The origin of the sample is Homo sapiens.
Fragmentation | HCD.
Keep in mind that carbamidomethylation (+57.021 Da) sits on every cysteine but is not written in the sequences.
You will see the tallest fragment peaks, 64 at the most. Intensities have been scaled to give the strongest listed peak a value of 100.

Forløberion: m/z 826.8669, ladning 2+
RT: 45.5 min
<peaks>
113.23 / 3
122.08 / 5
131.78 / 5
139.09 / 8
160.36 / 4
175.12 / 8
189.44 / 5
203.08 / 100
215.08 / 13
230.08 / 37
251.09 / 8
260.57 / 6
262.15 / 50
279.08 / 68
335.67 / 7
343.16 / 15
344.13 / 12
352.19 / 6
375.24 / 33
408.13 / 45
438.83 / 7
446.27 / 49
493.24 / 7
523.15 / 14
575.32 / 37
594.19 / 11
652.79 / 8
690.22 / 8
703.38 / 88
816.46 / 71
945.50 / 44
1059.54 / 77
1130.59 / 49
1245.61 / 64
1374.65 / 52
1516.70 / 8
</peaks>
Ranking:
1. M[+15.9949]MEDANEIQEALSR (favoured)
2. MM[+15.9949]EDANEIQEALSR (outside chance)
The doubt is over which residue is modified.
Protein: Charged multivesicular body protein 5 (CHMP5, Q9NZZ3)
Location: 138-151
Species: Homo sapiens
Neutral mass: 1651.719 Da
Ions assigned (top candidate):
<peaks>
113.23 / 3 <?>
122.08 / 5 <?>
131.78 / 5 <?>
139.09 / 8 <?>
160.36 / 4 <?>
175.12 / 8 <y1>
189.44 / 5 <?>
203.08 / 100 <?>
215.08 / 13 <b2-CH4SO>
230.08 / 37 <?>
251.09 / 8 <a2>
260.57 / 6 <?>
262.15 / 50 <y2>
279.08 / 68 <b2>
335.67 / 7 <?>
343.16 / 15 <?>
344.13 / 12 <b3-CH4SO>
352.19 / 6 <?>
375.24 / 33 <y3>
408.13 / 45 <b3>
438.83 / 7 <?>
446.27 / 49 <y4>
493.24 / 7 <?>
523.15 / 14 <b4>
575.32 / 37 <y5>
594.19 / 11 <b5>
652.79 / 8 <?>
690.22 / 8 <b6-H2O>
703.38 / 88 <y6>
816.46 / 71 <y7>
945.50 / 44 <y8>
1059.54 / 77 <y9>
1130.59 / 49 <y10>
1245.61 / 64 <y11>
1374.65 / 52 <y12>
1516.70 / 8 <?>
</peaks>